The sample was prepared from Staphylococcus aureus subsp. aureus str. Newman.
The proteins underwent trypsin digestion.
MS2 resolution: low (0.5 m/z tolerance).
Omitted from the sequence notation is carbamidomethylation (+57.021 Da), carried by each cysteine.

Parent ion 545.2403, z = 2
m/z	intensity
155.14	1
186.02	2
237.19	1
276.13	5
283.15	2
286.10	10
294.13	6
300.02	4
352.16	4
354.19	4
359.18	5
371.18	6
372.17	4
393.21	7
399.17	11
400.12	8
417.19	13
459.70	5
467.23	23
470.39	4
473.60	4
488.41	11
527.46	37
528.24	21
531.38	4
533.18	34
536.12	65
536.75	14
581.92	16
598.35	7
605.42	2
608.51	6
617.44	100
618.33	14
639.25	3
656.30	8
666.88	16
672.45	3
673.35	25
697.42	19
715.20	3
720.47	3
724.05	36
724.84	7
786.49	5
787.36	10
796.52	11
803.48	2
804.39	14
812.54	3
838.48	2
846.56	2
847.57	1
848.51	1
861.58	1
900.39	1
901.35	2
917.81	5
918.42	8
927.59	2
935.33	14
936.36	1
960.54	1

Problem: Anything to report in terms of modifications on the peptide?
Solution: Yes. To report: a heavy SILAC label on K10.

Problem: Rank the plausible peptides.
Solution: GGGNMQQMMK(+8)
Chance of being right: 0.99

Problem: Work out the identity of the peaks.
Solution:
155.14 → y1
286.10 → b4 or y2
399.17 → b5-H2O or y3-H2O
417.19 → y3 or b5
459.70 → y7++
488.41 → y8++
536.12 → precursor-H2O++
656.30 → b7-NH3 or y5-NH3
673.35 → y5
787.36 → y6-NH3 or b8-NH3
804.39 → y6
918.42 → y7
935.33 → b9
936.36 → b9 iso1

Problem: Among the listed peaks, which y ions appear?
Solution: y1, y5, y6, y7 and y8.